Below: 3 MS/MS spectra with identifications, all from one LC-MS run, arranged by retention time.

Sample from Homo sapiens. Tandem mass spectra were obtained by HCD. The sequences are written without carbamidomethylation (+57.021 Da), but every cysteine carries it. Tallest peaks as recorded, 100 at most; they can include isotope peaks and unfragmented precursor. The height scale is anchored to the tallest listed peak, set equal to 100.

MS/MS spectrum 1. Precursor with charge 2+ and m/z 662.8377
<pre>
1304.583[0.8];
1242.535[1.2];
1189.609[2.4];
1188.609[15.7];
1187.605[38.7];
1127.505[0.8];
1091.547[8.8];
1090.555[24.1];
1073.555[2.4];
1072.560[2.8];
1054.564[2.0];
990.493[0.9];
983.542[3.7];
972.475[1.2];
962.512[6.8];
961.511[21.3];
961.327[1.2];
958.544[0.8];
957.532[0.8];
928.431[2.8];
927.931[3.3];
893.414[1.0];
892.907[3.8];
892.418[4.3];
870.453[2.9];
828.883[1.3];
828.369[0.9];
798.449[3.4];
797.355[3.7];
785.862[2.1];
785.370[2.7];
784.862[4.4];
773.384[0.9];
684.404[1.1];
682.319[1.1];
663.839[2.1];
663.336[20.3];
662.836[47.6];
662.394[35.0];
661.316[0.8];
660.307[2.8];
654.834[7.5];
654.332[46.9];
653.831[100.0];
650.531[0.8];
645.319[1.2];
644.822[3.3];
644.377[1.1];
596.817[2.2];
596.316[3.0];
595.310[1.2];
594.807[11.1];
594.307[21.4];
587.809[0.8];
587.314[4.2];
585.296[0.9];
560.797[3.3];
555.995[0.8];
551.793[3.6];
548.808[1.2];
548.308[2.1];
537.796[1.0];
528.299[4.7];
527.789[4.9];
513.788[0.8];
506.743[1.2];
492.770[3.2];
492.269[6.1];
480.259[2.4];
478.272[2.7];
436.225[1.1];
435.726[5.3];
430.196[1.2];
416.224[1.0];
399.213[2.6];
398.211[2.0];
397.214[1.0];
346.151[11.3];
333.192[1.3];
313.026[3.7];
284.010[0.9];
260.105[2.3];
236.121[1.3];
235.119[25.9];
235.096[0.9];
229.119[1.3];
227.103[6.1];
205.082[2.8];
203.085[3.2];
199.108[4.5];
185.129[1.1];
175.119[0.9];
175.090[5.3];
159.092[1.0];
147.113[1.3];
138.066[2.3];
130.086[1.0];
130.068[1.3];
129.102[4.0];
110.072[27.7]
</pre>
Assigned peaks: {"205.082": "y2+", "528.299": "y5+", "684.404": "y6+", "798.449": "y7+", "961.511": "y8+", "1090.555": "y9+", "1187.605": "y10+", "594.307": "y10++", "235.119": "b2+", "560.797": "b9++", "596.316": "b10++", "585.296": "y10-H2O++", "346.151": "b3-H2O+", "551.793": "b9-H2O++", "587.314": "b10-H2O++", "653.831": "p-H2O++", "662.836": "p++", "185.129": "int(LA)", "199.108": "int(PE-CO)", "227.103": "int(PE)", "660.307": "int(PEYNR)", "110.072": "Imm-H", "236.121": "b2+ isotope", "594.807": "y10++ isotope", "595.310": "y10++ 2nd isotope", "596.817": "b10++ isotope", "654.332": "p-H2O++ isotope", "654.834": "p-H2O++ 2nd isotope", "661.316": "int(PEYNR) isotope", "663.336": "p++ isotope", "663.839": "p++ 2nd isotope", "962.512": "y8+ isotope", "1188.609": "y10+ isotope", "1189.609": "y10+ 2nd isotope"}
Proposed sequence: HPEYNRPLLAN[Deamidated] (very high)
PTMs: deamidation on N11; Protein's organism: Homo sapiens; Precursor neutral mass: 1323.661 Da

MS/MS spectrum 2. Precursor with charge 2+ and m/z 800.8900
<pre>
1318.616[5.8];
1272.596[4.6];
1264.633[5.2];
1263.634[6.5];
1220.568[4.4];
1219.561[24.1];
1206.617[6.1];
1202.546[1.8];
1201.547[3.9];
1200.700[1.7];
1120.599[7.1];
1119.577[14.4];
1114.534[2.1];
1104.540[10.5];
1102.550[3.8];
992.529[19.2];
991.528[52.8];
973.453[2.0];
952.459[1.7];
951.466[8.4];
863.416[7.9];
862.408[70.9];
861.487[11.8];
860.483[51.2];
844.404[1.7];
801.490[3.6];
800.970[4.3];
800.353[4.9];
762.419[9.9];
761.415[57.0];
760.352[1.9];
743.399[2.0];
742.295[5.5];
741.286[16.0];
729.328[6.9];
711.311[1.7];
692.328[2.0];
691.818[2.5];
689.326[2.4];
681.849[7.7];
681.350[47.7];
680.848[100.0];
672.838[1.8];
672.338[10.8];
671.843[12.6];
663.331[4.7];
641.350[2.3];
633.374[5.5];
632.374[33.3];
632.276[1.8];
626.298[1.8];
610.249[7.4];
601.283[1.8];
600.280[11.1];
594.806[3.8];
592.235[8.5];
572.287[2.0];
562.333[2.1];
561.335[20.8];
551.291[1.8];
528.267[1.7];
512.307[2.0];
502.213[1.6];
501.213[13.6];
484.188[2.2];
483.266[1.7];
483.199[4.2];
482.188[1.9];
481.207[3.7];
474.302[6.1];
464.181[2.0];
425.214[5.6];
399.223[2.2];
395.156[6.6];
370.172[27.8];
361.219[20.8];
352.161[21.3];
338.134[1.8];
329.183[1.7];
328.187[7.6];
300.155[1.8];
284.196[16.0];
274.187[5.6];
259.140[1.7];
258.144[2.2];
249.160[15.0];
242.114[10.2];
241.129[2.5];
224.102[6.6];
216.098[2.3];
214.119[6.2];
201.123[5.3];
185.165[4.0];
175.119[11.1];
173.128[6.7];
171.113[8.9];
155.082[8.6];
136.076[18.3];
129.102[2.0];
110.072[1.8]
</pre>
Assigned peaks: {"175.119": "y1+", "274.187": "y2+", "361.219": "y3+", "474.302": "y4+", "561.335": "y5+", "632.374": "y6+", "761.415": "y7+", "860.483": "y8+", "991.528": "y9+", "1119.577": "y10+", "1206.617": "y11+", "1263.634": "y12+", "680.848": "y13++", "338.134": "b3+", "395.156": "b4+", "482.188": "b5+", "610.249": "b6+", "741.286": "b7+", "743.399": "y7-H2O+", "1102.550": "y10-NH3+", "551.291": "y10-H2O++", "594.806": "y11-H2O++", "671.843": "y13-H2O++", "464.181": "b5-H2O+", "592.235": "b6-H2O+", "155.082": "int(PG)", "173.128": "int(SL-CO)", "201.123": "int(SL)", "216.098": "int(SQ)", "224.102": "int(PGS-H2O)", "242.114": "int(PGS)", "300.155": "int(VEA)", "370.172": "int(PGSQ)", "501.213": "int(PGSQM)", "600.280": "int(PGSQMV)", "502.213": "int(PGSQM) isotope", "562.333": "y5+ isotope", "601.283": "int(PGSQMV) isotope", "633.374": "y6+ isotope", "672.338": "y13-H2O++ isotope", "672.838": "y13-H2O++ 2nd isotope", "681.350": "y13++ isotope", "681.849": "y13++ 2nd isotope", "742.295": "b7+ isotope", "762.419": "y7+ isotope", "861.487": "y8+ isotope", "992.529": "y9+ isotope", "1264.633": "y12+ isotope"}
Proposed sequence: [Gln->pyro-Glu]-QEPGSQMVEASLSVR (very high)
PTMs: cyclisation to pyroglutamate on the N-terminus; Protein's organism: Homo sapiens; Precursor neutral mass: 1599.765 Da

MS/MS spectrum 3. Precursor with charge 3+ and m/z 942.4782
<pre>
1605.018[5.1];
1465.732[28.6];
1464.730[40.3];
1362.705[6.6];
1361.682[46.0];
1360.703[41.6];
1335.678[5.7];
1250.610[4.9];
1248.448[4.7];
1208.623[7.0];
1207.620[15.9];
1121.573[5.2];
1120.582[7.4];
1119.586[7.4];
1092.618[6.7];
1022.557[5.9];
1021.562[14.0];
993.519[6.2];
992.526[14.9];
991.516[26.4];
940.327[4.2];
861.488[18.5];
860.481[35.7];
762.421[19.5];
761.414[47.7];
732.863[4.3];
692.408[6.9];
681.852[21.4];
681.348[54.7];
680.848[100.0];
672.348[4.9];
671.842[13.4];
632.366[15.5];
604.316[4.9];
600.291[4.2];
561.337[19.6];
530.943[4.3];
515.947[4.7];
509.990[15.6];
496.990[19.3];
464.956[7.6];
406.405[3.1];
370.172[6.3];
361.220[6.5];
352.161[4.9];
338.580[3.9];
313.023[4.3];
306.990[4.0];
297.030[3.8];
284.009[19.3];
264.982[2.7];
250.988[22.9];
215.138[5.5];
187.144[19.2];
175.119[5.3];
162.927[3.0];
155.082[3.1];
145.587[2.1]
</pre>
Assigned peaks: {"175.119": "y1+", "361.220": "y3+", "561.337": "y5+", "632.366": "y6+", "761.414": "y7+", "860.481": "y8+", "991.516": "y9+", "1119.586": "y10+", "1360.703": "y13+", "680.848": "y13++", "215.138": "b2+", "692.408": "b7+", "1021.562": "b10+", "1092.618": "b11+", "1207.620": "b12+", "604.316": "b12++", "1335.678": "b13+", "1464.730": "b14+", "732.863": "b14++", "671.842": "y13-H2O++", "187.144": "a2+", "155.082": "int(PG)", "370.172": "int(PGSQ)", "672.348": "y13-H2O++ isotope", "681.348": "y13++ isotope", "681.852": "y13++ 2nd isotope", "762.421": "y7+ isotope", "861.488": "y8+ isotope", "992.526": "y9+ isotope", "1022.557": "b10+ isotope", "1120.582": "y10+ isotope", "1208.623": "b12+ isotope", "1465.732": "b14+ isotope"}
Proposed sequence: TIGLGLHSLEADQEPGSQMVEASLSVR selected as M+1 (high)
PTMs: none; Protein's organism: Homo sapiens; Precursor neutral mass: 2824.413 Da (M+1 peak)